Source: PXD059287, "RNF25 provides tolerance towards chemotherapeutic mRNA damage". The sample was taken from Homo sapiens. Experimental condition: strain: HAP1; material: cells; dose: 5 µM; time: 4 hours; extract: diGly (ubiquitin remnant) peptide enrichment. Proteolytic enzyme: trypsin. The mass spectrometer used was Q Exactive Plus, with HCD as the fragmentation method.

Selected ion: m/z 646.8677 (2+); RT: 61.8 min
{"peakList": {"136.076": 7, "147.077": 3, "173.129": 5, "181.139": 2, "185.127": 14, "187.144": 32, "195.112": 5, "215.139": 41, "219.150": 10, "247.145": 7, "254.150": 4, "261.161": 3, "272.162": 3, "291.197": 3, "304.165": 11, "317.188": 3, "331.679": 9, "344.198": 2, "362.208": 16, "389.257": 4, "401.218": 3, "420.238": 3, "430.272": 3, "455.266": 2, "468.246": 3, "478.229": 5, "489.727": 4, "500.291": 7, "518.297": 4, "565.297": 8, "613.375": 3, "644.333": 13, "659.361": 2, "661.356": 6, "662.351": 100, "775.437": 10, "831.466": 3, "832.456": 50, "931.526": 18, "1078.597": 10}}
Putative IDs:
#1 TLFVGLPPPADR(+10.01) [0.99]
Modifications: a heavy SILAC label on R12
Formula: C54[13C]6H95N11[15N]4O16
Monoisotopic mass: 1291.7164 Da
Mass error: +3.4 ppm
From protein: Nuclear valosin-containing protein-like (NVL, O15381)
Position in protein: 743-754
Taxon: Homo sapiens
Neutral mass: 1291.721 Da
Assigned peaks:
185.13 y1
187.14 a2
195.11 PP internal
215.14 b2
219.15 FV-CO internal
247.15 FV internal
261.16 LF internal
304.17 FVG internal
331.68 y6^2
344.20 b3-H2O
362.21 b3
468.25 y4
478.23 PPPAD internal
500.29 b5-H2O
518.30 b5
565.30 y5
613.38 b6-H2O
662.35 y6
775.44 y7
832.46 y8
931.53 y9
1078.60 y10